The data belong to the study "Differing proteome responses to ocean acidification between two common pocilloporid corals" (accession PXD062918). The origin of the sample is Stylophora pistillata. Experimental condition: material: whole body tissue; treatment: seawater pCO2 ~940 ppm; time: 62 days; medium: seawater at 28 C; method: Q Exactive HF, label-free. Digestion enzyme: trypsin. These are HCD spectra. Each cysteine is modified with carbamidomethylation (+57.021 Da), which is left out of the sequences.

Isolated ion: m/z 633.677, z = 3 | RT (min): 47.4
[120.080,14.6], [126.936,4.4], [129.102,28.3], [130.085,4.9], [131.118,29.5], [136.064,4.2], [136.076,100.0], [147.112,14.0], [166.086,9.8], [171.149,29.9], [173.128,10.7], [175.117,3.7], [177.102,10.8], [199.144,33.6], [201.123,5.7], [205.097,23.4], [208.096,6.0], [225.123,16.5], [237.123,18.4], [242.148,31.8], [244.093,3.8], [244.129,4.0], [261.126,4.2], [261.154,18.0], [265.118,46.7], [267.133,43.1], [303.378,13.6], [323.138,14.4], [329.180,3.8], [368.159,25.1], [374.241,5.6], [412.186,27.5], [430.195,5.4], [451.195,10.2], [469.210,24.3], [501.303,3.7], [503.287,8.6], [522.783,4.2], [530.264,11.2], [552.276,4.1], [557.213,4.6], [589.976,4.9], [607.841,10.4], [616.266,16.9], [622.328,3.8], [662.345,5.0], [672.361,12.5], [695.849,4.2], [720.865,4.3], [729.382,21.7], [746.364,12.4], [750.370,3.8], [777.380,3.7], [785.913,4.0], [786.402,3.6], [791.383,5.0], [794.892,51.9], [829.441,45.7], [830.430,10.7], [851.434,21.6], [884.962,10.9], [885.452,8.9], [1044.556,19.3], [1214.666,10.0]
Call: LQSLNEGLGQDKIELNK
How sure: 0.99
Modified residues: none; Share of listed intensity explained: 28%; Bonds covered: 10 of 16; Source protein: Rootletin (CROCC, A0A2B4S4W2); Protein positions: 776-792; Taxon: Stylophora pistillata
Ion assignments:
129.102,y1-H2O
130.085,y1-NH3
147.112,y1
225.123,b2-NH3
242.148,b2
244.129,y2-NH3
261.154,y2
329.180,b3
374.241,y3
503.287,y4
522.783,y9^2
607.841,y11^2
672.361,y12^2
720.865,y13-NH3^2
729.382,y13^2
785.913,y14^2
829.441,y15^2
884.962,y16-NH3^2
1044.556,y9
1214.666,y11